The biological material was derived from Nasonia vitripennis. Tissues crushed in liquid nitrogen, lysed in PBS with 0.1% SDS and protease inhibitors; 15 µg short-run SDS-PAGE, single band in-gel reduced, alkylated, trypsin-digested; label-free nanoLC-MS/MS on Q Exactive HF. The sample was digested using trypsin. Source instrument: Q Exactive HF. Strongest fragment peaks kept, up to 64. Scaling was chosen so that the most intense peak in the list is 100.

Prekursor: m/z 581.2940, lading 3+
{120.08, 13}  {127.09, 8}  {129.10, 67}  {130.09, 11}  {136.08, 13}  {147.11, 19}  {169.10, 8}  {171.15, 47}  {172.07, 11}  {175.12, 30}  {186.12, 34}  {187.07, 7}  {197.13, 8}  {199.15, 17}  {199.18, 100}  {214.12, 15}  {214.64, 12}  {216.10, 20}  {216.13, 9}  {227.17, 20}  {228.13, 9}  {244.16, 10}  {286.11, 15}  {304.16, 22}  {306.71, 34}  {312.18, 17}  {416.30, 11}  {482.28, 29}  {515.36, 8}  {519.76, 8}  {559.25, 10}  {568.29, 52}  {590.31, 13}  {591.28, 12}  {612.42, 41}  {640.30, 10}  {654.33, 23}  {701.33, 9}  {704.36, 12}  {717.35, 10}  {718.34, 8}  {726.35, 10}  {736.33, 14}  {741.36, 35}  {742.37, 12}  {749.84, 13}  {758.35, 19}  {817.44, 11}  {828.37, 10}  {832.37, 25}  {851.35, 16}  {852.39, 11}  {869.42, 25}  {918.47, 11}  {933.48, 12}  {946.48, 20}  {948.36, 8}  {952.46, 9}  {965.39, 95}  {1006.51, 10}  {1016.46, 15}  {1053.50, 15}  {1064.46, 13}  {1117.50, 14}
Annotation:
- a2+, 199.18
- y7+, 741.36
- y1+, 175.12
- y4+, 482.28
- y8+, 869.42
- y6+, 654.33
- b2+, 227.17
- y14++, 758.35
- y2+, 312.18
- y10-CH4SO+, 1053.50
- int. NGN, 286.11
- y9+, 1016.46
- y10+, 1117.50
- y14-NH3++, 749.84
- y8-NH3+, 852.39
- y14-CH4SO++, 726.35
- y10++, 559.25
- y13++, 701.33
- y9-CH4SO+, 952.46
Candidate peptides:
#1 LINGNLTM[+15.9949]QSGDGIHR (prob. 99%)
Mods: oxidation on M8; Elemental formula: C71H120N24O25S; Monoisotopic mass: 1740.8577 Da; Mass error: +1.4 ppm; Matched intensity: 33%; Protein's organism: Nasonia vitripennis